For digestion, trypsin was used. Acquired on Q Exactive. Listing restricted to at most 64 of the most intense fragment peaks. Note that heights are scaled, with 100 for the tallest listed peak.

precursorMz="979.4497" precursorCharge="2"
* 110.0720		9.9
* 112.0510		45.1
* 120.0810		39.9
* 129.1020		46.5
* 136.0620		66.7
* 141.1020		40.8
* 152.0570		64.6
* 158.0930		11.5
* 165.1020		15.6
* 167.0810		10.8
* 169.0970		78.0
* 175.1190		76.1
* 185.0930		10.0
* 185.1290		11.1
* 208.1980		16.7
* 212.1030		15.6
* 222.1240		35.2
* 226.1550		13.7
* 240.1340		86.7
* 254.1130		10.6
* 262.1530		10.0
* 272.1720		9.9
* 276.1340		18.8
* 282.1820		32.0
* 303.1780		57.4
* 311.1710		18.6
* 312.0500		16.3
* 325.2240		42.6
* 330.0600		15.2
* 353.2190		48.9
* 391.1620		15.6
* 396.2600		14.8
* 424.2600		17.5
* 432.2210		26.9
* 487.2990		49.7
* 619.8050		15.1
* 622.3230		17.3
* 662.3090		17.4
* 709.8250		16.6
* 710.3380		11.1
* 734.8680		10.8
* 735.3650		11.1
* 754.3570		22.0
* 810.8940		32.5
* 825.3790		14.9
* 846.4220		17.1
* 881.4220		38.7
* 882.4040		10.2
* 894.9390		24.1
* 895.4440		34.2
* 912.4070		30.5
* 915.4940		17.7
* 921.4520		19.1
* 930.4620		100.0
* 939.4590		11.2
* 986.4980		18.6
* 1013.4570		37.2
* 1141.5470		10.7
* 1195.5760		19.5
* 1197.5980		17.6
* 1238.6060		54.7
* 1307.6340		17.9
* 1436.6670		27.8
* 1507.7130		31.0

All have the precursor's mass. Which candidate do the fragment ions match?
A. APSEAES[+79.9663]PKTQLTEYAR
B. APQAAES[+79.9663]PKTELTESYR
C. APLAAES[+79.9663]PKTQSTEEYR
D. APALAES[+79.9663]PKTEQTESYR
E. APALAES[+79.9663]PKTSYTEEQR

Candidate E.

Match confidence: 99%
Peak identities: y1 175.12, y2 303.18, y3 432.22, y5 662.31, y6 825.38, y7 912.41, y8 1013.46, y9 1141.55, y10 1238.61, y10++ 619.81, b2 169.10, b3 240.13, b4 353.22, b5 424.26, y1-NH3 158.09, y11-H3PO4 1307.63, y12-H3PO4 1436.67, y13-H3PO4 1507.71, y13-H3PO4++ 754.36, y14-H3PO4++ 810.89, y15-H3PO4++ 846.42, y16-H3PO4++ 894.94, b3-H2O 222.12, b7-H3PO4 622.32, a2 141.10, a4 325.22, a5 396.26, parent-H3PO4++ 930.46, int(AL) 185.13, int(PK) 226.16, int(PAL) 282.18, y16-H3PO4++ isotope 895.44